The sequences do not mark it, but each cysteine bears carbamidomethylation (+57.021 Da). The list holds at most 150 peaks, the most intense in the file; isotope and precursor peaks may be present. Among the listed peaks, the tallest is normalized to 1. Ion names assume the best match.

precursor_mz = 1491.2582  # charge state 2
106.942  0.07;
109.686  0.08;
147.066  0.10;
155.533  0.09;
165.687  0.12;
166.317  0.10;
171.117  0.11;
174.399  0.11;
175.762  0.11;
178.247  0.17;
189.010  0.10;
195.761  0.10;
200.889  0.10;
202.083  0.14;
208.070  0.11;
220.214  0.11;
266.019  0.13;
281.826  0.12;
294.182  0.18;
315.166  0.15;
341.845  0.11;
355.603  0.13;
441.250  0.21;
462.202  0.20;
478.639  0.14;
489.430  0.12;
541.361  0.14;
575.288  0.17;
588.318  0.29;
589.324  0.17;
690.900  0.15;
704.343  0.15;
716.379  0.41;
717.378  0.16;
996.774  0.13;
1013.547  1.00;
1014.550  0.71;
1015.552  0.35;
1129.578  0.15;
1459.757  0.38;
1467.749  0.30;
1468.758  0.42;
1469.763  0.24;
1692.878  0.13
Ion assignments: 202.083 is b2, 294.182 is y2, 315.166 is b3, 441.250 is y3, 462.202 is b4, 575.288 is b5, 588.318 is y4, 589.324 is y4 M+1, 716.379 is y5, 717.378 is y5 M+1, 1013.547 is y8, 1014.550 is y8 M+1, 1015.552 is y8 M+2, 1467.749 is y12, 1468.758 is y12 M+1, 1469.763 is y12 M+2, 1692.878 is y14-NH3
Match: SNLM[Oxidation]LQGVIDNANKPIEDPTVQFFFK
P(correct): 0.90
Also possible: nothing close
Calculated mass: 2980.5004 Da | Cleavages seen: 10 of 25 | Precursor neutral mass: 2980.502 Da

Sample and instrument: Sample organism: Prevotella intermedia ATCC 25611 = DSM 20706. Recorded for this sample: strain: ATCC 25611. Peptides were generated by digestion with trypsin. The instrument used was Orbitrap Fusion Lumos.